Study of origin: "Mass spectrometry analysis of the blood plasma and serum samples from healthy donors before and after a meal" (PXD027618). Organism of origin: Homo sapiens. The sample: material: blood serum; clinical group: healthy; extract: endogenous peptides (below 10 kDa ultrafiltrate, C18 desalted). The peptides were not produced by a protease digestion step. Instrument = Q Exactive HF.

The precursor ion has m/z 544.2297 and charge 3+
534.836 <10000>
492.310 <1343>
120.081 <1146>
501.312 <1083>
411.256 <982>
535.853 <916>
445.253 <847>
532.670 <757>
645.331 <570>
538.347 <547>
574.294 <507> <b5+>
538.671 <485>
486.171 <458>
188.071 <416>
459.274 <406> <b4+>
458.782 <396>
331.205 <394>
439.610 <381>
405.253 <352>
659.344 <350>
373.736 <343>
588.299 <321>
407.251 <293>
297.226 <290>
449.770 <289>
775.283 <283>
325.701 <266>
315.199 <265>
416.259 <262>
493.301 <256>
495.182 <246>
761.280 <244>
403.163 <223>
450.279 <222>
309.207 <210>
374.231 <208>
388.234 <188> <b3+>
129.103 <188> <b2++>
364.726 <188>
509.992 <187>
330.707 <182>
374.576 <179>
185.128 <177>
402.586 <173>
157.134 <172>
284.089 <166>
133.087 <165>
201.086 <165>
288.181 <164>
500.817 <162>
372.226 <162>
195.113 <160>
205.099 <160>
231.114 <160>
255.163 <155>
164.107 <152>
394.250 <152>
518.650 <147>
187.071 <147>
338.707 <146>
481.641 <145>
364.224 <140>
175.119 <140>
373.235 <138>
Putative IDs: {"KKMADTSSTDEDSES": 0.90}
Calculated mass: 1629.6676 Da
Mass error: -0.2 ppm
Intensity explained: 4%
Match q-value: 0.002
Species: Homo sapiens
Residues the ladder does not order: T6-S15